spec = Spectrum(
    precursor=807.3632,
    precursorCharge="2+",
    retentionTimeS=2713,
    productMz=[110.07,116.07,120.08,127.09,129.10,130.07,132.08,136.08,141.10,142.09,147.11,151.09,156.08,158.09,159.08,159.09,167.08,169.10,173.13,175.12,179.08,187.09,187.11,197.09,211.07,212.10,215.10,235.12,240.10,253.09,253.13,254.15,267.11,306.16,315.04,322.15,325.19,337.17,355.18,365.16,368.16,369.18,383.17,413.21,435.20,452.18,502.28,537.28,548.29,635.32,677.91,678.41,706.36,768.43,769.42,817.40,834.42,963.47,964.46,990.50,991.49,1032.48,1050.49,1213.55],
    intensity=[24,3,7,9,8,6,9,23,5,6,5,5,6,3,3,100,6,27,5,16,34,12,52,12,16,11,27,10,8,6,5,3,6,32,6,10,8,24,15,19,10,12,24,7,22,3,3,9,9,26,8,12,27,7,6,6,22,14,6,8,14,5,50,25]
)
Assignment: [+42.0106]-TAWYSEQASLEMR
Chance of being right: 90%
PTMs: acetylation on the N-terminus
Molecular formula: C70H104N18O24S
Calculated mass: 1612.7192 Da
Error: -4.5 ppm
Intensity explained: 52%
Cleavages seen: 10 of 12
Source protein: C-terminal-binding protein 2 (CTBP2, P56545)
Organism: Homo sapiens
Residues the ladder does not order: T1-A2, S5-E6
Explained peaks:
- 116.07: a1
- 136.08: imm Y
- 158.09: y1-NH3
- 159.09: imm W
- 175.12: y1
- 187.11: a2
- 197.09: b2-H2O
- 215.10: b2
- 306.16: y2
- 383.17: b3-H2O
- 435.20: y3
- 548.29: y4
- 635.32: y5
- 706.36: y6
- 817.40: y7-NH3
- 834.42: y7
- 1032.48: y9-H2O
- 1050.49: y9
- 1213.55: y10

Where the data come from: The sample analysed here came from Homo sapiens. Fragmentation was carried out by HCD.